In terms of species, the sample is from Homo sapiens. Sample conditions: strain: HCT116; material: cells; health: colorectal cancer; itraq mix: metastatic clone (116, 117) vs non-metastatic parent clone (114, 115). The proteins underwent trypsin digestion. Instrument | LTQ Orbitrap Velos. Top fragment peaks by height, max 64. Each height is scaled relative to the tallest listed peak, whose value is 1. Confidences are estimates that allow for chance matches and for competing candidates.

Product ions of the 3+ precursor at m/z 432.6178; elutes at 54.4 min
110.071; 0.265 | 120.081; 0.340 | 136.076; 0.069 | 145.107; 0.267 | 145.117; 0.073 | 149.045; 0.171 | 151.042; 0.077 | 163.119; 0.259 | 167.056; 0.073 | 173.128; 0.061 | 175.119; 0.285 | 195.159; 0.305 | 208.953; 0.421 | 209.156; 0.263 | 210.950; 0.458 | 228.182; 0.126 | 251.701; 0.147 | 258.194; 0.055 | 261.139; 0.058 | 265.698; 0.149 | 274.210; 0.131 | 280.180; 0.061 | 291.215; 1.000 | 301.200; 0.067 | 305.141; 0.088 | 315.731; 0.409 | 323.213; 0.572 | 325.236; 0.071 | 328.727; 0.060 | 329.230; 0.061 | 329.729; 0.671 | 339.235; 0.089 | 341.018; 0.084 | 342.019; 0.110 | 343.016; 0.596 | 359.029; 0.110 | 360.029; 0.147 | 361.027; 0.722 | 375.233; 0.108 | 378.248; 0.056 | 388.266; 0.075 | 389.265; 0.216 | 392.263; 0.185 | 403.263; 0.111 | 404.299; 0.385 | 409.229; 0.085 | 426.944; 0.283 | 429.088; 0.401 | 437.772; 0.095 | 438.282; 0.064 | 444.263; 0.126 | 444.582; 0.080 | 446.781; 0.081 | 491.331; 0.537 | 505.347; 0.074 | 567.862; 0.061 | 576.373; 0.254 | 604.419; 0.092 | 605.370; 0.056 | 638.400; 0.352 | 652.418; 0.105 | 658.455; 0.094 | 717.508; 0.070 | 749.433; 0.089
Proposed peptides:
- (itraq4)-K(itraq4)LQFSLK(itraq4)	very high
Modified residues: an iTRAQ 4-plex tag on the N-terminus, an iTRAQ 4-plex tag on K1 and an iTRAQ 4-plex tag on K7 | Formula: C53[13C]9H106N13[15N]3O13 | Calculated mass: 1294.8338 Da | Intensity explained: 36% | Protein: Transcription factor BTF3 (BTF3, P20290) | Position in protein: 87-93 | Measured neutral mass: 1294.832 Da | Order not fixed by the main ion series: none
Peak annotations: imm F at 120.08; tag ion at 145.11; b1^2 at 209.16; b2^2 at 265.70; y1 at 291.22; b3^2 at 329.73; b4^2 at 403.26; y2 at 404.30; p-NH3^3 at 426.94; b5-H2O^2 at 437.77; b5^2 at 446.78; y3 at 491.33; y4 at 638.40; b3 at 658.46; y5-NH3 at 749.43